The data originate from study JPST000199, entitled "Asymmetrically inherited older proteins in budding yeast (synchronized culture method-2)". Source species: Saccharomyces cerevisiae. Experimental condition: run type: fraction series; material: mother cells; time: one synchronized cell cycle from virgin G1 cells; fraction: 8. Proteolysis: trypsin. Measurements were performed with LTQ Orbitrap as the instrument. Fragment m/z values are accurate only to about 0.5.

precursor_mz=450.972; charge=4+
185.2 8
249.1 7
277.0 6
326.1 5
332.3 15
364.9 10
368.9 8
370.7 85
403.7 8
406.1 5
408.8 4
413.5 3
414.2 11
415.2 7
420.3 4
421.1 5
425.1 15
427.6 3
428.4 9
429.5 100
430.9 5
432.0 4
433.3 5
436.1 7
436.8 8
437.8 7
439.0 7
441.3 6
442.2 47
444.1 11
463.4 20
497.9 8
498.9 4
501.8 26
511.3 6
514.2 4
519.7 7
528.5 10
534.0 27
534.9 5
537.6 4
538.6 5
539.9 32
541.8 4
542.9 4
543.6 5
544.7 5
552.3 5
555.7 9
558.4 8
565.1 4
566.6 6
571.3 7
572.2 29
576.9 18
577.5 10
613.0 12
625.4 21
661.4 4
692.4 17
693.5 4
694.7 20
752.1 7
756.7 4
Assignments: {"429.5": "y7++", "497.9": "y8++", "332.3": "y8+++", "555.7": "y9++", "370.7": "y9+++", "613.0": "y10++", "694.7": "y11++", "463.4": "y11+++", "752.1": "y12++", "501.8": "y12+++", "539.9": "y13+++", "572.2": "y14+++", "185.2": "b2+", "414.2": "b4+", "692.4": "b6+", "577.5": "b10-H2O++", "693.5": "b6+ isotope"}
Interpretation: SPNDYDDHQVLHQVK[Label:13C(6)]
Reliability: 98%
PTMs: a heavy SILAC label on K15
Calculated mass: 1799.8534 Da
Matched intensity: 53%
Cleavages seen: 8 of 14
Protein match: Myosin-3 (MYO3, P36006)
Neutral mass: 1799.859 Da
Residues whose order the peaks leave open: Q9-K15